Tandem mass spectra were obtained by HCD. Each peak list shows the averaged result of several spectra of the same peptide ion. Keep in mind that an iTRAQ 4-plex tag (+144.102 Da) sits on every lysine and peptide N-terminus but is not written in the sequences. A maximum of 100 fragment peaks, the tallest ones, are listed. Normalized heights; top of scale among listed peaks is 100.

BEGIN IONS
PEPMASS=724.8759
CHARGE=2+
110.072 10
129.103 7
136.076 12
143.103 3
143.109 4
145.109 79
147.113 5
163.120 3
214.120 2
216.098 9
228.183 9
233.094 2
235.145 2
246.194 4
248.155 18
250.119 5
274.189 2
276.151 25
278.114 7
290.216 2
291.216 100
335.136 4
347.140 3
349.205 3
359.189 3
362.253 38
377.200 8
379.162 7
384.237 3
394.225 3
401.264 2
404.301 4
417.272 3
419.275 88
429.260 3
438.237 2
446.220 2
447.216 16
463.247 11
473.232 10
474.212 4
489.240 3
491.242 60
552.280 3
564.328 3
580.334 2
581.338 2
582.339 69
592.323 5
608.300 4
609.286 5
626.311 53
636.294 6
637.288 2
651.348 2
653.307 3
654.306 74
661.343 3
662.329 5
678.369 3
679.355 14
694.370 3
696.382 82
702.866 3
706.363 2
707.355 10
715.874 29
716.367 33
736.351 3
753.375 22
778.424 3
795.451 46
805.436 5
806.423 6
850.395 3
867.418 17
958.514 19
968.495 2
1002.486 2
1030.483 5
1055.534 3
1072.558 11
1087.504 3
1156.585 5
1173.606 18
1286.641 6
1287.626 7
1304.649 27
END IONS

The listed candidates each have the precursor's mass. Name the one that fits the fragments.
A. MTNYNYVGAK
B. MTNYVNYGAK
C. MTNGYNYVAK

MTNYVNYGAK (B).

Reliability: high, 99%
Fragment annotation:
- imm Y, 136.076
- tag ion, 145.109
- internal-VN, 214.120
- internal-TN, 216.098
- a1+, 248.155
- internal-NY-CO, 250.119
- y1-NH3+, 274.189
- b1+, 276.151
- internal-NY, 278.114
- y1+, 291.216
- internal-NYG, 335.136
- a2+, 349.205
- b2-H2O+, 359.189
- y2+, 362.253
- b2+, 377.200
- internal-TNY, 379.162
- y3-H2O+, 401.264
- y3+, 419.275
- a3+, 463.247
- b3-H2O+, 473.232
- b3-NH3+, 474.212
- b3+, 491.242
- y4-H2O+, 564.328
- y4+, 582.339
- a4+, 626.311
- b4-H2O+, 636.294
- b4-H2O+ isotope, 637.288
- b4+, 654.306
- y5-NH3+, 679.355
- y5+, 696.382
- precursor-H2O++, 715.874
- precursor-NH3++, 716.367
- b5-NH3+, 736.351
- b5+, 753.375
- y6-NH3+, 778.424
- y6+, 795.451
- b6-NH3+, 850.395
- b6+, 867.418
- y7+, 958.514
- a7+, 1002.486
- b7+, 1030.483
- y8-NH3+, 1055.534
- y8+, 1072.558
- b8+, 1087.504
- y9-NH3+, 1156.585
- y9+, 1173.606